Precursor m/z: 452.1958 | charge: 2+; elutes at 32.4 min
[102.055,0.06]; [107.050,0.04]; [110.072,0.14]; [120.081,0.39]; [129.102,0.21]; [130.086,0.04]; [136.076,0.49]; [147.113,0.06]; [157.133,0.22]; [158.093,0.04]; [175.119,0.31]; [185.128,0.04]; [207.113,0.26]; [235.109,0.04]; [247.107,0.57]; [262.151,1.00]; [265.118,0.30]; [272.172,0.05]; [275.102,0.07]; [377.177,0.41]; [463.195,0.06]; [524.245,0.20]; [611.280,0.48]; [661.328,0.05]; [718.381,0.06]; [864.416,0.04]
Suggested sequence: EYSFDSR
Posterior probability: 0.99
Runners-up: none close
Elemental formula: C39H54N10O15 | Theoretical neutral mass: 902.3770 Da | Mass error: +0.0 ppm | Protein: Clustered mitochondria protein homolog (CLUH, O75153) | Position in protein: 945-951 | Protein's organism: Homo sapiens | Residues whose order the peaks leave open: E1-Y2
Annotation:
102.055: a1
120.081: F immonium
136.076: Y immonium
158.093: y1-NH3
175.119: y1
207.113: internal SF-CO
235.109: internal SF
262.151: y2
265.118: a2
275.102: b2-H2O
377.177: y3
524.245: y4
611.280: y5

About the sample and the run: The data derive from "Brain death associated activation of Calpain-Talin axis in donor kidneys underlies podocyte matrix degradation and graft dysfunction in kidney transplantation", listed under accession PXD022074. Sample: Homo sapiens. Recorded for this sample: run type: fraction series; material: kidney cortex biopsy, pooled; fraction: gel slice 06. Cleavage enzyme: trypsin. Tandem mass spectra were obtained on Q Exactive HF.